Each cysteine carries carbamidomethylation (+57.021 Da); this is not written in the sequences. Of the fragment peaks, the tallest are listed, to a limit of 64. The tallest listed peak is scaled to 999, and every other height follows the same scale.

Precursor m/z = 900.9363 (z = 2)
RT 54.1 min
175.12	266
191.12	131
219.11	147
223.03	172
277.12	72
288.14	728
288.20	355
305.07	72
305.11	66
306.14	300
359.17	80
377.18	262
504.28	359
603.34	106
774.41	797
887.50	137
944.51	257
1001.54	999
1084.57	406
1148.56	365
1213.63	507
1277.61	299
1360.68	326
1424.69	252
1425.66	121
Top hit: GTFAFEM[Oxidation]GGLGNVSEIR
Certainty: very high
Elemental formula: C78H121N21O26S
Calculated mass: 1799.8512 Da
Mass error: +3.8 ppm
Matched intensity: 88%
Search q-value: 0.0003
Species: Sordaria macrospora
Neutral mass: 1799.858 Da
Stretches of unproven order: G1-F3, G11-N12, S14-E15
Fragment annotation: 175.12 = y1 | 191.12 = internal FA-CO | 219.11 = internal FA | 277.12 = internal FE | 288.14 = b3-H2O | 288.20 = y2 | 306.14 = b3 | 359.17 = b4-H2O | 377.18 = b4 | 504.28 = y4 | 603.34 = y5 | 774.41 = y7 | 887.50 = y8 | 944.51 = y9 | 1001.54 = y10 | 1084.57 = y11-CH4SO | 1148.56 = y11 | 1277.61 = y12 | 1360.68 = y13-CH4SO | 1424.69 = y13

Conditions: The sample comes from Sordaria macrospora. Conditions of this sample: genotype: wild type; medium: SWG medium. Enzyme used for proteolysis: trypsin. For these measurements the instrument was Q Exactive HF and fragmentation was done by HCD.